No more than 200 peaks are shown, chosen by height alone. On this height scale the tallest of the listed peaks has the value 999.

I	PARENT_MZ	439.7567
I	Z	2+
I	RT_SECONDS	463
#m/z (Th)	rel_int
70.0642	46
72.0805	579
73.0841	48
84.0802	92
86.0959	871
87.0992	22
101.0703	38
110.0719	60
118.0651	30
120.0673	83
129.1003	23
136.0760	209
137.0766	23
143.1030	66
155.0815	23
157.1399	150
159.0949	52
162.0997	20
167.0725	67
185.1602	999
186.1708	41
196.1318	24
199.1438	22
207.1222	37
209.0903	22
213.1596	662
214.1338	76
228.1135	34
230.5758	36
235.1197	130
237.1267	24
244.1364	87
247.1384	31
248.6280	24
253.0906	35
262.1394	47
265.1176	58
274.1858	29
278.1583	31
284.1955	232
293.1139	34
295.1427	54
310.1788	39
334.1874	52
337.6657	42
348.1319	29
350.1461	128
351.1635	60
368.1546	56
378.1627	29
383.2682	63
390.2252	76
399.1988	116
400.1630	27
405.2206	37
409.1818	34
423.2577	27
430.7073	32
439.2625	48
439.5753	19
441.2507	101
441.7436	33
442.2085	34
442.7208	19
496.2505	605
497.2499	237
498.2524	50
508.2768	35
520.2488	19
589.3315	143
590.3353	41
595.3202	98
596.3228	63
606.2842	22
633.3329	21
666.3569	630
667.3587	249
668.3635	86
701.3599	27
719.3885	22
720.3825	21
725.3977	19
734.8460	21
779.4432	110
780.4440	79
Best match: VLAVPHDK (tentative, 50%) or VIAVPHDK (tentative, 50%)
These differ only by I and L, which have the same mass.
Neutral mass: 877.499 Da
Fragment ions (best match): 86.0959 is imm L/I, 213.1596 is b2+, 666.3569 is y6+, 496.2505 is y4+, 72.0805 is imm V, 667.3587 is y6+ iso1, 497.2499 is y4+ iso1, 284.1955 is b3+, 235.1197 is PH internal, 350.1461 is PHD internal, 399.1988 is y3+, 779.4432 is y7+, 595.3202 is y5+, 84.0802 is imm K-NH3, 668.3635 is y6+ iso2, 780.4440 is y7+ iso1, 390.2252 is y7++, 596.3228 is y5+ iso1, 383.2682 is b4+, 110.0719 is imm H, 334.1874 is VPH internal, 498.2524 is y4+ iso2, 73.0841 is imm V iso1, 262.1394 is y2+, 70.0642 is imm P, 207.1222 is PH-CO internal, 253.0906 is HD internal, 248.6280 is y4++, 87.0992 is imm L/I iso1

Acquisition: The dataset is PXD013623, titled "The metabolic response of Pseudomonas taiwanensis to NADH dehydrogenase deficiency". Organism(s): Pseudomonas taiwanensis. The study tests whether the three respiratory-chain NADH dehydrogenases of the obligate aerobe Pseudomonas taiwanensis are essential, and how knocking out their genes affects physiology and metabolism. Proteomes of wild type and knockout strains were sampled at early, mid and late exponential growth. Sample conditions: strain: VLB120; material: cells. Cleavage enzyme: trypsin. Analysis was carried out on 6550 iFunnel Q-TOF LC/MS.